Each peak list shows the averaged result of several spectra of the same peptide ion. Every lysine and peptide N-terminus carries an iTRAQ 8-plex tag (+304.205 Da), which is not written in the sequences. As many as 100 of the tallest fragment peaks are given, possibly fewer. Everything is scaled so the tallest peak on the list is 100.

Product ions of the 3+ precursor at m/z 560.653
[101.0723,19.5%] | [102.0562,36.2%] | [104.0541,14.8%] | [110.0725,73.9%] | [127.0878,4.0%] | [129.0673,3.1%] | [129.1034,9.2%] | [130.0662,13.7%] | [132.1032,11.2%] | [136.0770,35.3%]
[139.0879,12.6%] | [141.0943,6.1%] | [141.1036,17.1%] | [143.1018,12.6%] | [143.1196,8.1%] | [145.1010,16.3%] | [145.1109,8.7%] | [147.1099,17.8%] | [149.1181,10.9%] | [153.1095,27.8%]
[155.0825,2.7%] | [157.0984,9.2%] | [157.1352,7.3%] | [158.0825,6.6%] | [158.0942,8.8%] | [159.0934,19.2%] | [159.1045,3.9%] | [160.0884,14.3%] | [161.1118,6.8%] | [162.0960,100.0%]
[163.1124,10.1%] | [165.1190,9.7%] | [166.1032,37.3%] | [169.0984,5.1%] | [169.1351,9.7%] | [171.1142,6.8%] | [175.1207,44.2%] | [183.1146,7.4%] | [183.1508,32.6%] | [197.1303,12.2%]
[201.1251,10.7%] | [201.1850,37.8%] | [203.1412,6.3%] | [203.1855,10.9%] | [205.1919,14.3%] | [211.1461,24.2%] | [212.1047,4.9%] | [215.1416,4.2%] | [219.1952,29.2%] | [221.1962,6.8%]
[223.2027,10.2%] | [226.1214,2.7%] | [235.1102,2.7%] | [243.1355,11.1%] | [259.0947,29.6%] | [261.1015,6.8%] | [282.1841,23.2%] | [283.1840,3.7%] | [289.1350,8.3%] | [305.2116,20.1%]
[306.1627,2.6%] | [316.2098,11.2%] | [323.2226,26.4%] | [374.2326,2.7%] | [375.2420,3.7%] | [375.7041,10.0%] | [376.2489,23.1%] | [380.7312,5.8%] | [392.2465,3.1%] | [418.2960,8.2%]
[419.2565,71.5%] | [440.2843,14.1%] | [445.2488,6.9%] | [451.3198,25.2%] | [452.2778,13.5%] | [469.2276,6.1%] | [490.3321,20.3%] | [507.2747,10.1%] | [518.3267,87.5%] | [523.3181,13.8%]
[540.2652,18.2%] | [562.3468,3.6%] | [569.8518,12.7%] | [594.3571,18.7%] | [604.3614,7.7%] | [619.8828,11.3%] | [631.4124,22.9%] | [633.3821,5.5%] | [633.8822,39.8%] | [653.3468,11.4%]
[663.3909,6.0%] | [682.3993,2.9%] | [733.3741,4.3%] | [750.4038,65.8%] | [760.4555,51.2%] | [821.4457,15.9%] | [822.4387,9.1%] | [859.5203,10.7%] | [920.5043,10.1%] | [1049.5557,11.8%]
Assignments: 175.12 -> y1+ +R | 306.16 -> y2+ +M | 469.23 -> y3+ +Y | 235.11 -> y3++ | 540.27 -> y4+ +A | 653.35 -> y5+ +L | 750.40 -> y6+ +P | 375.70 -> y6++ | 821.45 -> y7+ +A | 920.50 -> y8+ +V | 1049.56 -> y9+ +E | 419.26 -> b1+ +N | 518.33 -> b2+ +V | 631.41 -> b3+ +I | 760.46 -> b4+ +E | 859.52 -> b5+ +V | 158.09 -> y1-NH3+ | 289.14 -> y2-NH3+ | 733.37 -> y6-NH3+ | 490.33 -> a2+ | 282.18 -> int(APL) | 445.25 -> int(PLAY) | 102.06 -> immonium E | 104.05 -> immonium M | 136.08 -> immonium Y | 305.21 -> tag ion | 283.18 -> int(APL) 13C | 822.44 -> y7+ 13C
Sequence: NVIEVAPLAYMR (confident)
Monoisotopic mass: 1678.9383 Da
Explained intensity: 38%
Backbone bonds with an ion: 11 of 11
From protein: PhoH-like protein (ybeZ, P0A9K3)
Position in protein: 219-230
Order taken from the database: none

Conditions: Source organism: Escherichia coli. Fragmentation mode: HCD.